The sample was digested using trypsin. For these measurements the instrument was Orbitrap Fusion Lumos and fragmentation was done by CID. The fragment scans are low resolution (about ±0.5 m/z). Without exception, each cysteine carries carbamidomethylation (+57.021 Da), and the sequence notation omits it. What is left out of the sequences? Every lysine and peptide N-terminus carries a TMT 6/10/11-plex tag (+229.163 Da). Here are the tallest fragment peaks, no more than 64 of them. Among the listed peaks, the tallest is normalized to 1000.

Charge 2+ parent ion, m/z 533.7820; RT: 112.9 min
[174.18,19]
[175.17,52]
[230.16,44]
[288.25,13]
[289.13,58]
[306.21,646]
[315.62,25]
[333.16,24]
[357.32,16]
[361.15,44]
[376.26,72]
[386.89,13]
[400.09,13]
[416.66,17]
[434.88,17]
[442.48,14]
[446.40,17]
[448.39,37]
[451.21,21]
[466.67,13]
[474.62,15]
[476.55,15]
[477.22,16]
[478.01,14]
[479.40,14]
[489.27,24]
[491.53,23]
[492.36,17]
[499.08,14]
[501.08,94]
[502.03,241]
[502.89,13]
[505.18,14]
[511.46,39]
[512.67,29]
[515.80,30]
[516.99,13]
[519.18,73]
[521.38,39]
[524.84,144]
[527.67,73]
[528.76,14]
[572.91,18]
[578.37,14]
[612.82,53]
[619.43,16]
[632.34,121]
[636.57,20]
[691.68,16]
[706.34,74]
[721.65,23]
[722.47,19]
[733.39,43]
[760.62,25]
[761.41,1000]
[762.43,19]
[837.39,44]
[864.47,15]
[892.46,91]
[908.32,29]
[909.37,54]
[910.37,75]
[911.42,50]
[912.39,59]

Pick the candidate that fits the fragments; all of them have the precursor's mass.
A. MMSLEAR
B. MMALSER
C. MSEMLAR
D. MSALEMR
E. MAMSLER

Option: D; peptide: MSALEMR. Compare the matched b and y ions: 6 for A, 6 for B, 6 for C, 11 for D and 4 for E.

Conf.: high
Annotated peaks: b5 761.41, y2 306.21, prec-18^2 524.84, b4 632.34, b3-18 501.08, b6 892.46, y6 706.34, b3 519.18, y2-17 289.13, y1 175.17, b1 361.15, a5 733.39, b2 448.39, a1 333.16, b5 isotope 762.43